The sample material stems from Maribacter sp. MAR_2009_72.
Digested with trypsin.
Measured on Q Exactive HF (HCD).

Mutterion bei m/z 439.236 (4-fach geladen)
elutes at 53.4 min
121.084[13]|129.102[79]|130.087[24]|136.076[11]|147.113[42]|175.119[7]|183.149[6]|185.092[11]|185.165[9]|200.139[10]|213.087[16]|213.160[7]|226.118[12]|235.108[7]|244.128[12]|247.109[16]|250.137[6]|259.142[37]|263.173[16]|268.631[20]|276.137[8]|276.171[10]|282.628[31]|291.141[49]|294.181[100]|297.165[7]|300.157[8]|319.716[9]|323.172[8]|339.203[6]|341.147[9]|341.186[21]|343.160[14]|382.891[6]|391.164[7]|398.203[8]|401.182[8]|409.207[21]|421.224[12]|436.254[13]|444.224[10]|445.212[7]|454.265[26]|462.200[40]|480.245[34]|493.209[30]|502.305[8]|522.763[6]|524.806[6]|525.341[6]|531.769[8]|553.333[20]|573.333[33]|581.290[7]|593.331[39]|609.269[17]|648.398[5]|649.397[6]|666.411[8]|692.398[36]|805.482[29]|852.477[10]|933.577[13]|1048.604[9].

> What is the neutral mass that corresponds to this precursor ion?
Multiplying (m/z − 1.00728) by 4 gives a neutral mass of 1752.915 Da.

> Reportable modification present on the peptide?
Yes, oxidation on M1.

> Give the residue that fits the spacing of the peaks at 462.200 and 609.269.
Difference 147.069, in line with phenylalanine (F) (residue mass 147.068).

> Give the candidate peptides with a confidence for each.
M(ox)KDAFPDKLVLADFK
How sure: 0.99

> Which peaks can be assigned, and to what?
147.113  y1
294.181  y2
409.207  y3
480.245  y4
593.331  y5
297.165  y5++
692.398  y6
805.482  y7
933.577  y8
1048.604  y9
524.806  y9++
573.333  y10++
276.137  b2
391.164  b3
462.200  b4
609.269  b5
531.769  b9++
129.102  y1-H2O
130.087  y1-NH3
276.171  y2-H2O
398.203  b4-CH4SO
522.763  b9-H2O++
185.092  internal PD-CO
185.165  internal LV-CO
213.087  internal PD
213.160  internal LV
244.128  internal KD
300.157  internal LAD
454.265  internal PDKL
553.333  internal PDKLV

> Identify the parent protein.
3-hexulose-6-phosphate synthase (SAMN05192545_1345, A0ABY0UBX5, Maribacter dokdonensis), residues 48 to 62.